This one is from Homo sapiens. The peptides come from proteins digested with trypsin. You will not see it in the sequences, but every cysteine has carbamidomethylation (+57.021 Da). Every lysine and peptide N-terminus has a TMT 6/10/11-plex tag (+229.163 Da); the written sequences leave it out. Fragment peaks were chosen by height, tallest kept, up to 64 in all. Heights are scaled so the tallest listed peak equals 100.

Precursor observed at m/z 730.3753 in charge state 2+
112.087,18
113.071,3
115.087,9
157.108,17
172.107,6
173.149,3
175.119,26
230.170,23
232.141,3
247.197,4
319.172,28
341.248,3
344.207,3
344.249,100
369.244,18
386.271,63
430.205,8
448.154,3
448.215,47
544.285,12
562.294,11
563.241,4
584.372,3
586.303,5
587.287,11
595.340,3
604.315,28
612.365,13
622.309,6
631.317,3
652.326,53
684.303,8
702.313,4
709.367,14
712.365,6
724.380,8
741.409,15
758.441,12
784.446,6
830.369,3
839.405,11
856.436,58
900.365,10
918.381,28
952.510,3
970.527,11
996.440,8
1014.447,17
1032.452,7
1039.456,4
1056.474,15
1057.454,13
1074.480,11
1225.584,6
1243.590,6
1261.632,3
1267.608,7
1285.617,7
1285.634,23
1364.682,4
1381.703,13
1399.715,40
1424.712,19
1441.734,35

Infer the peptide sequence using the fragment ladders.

Precursor neutral mass is 1458.736 Da (m/z 730.3753, charge state 2+).

y-ion series, C-terminus onward, starting at 19.018 (water plus a proton):
y1 175.119: +156.101 = R
y2 232.141: +57.022 = G
y3 319.172: +87.031 = S
y4 448.215: +129.043 = E
y5 604.315: +156.100 = R
y? 1074.480: +470.165 = unidentified residues
Remainder from the last y ion to MH+: 385.26 = R with the terminal +229.16

b-ion ladder, read starting at the N-terminus, from a single proton (1.007):
b1 386.271: +385.264 = R with the terminal +229.16
b3 612.365: +226.094 = a gap that could be E + P
b4 741.409: +129.044 = E
b5 856.436: +115.027 = D
b? 1285.634: +429.198 = unidentified residues
Interval from the last b ion to the full peptide (MH+ less H2O): 156.10 = R

Reading, N- to C-terminus: R{226.094}EDRESGR (unresolved stretches are given as masses).

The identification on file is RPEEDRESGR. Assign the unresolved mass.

The gap of 226.094 is PE, calculated 226.095.
Peptide mass: 1458.738 Da (calculated).

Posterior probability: 0.99
Annotation: 175.119 = y(1) | 232.141 = y(2) | 319.172 = y(3) | 448.215 = y(4) | 604.315 = y(5) | 1074.480 = y(9) | 386.271 = b(1) | 612.365 = b(3) | 741.409 = b(4) | 856.436 = b(5) | 1285.634 = b(9) | 157.108 = y(1)-H2O | 430.205 = y(4)-H2O | 586.303 = y(5)-H2O | 587.287 = y(5)-NH3 | 702.313 = y(6)-NH3 | 830.369 = y(7)-H2O | 1056.474 = y(9)-H2O | 1057.454 = y(9)-NH3 | 595.340 = b(3)-NH3 | 724.380 = b(4)-NH3 | 839.405 = b(5)-NH3 | 584.372 = a(3) | 112.087 = Imm-R-NH3 | 230.170 = tag ion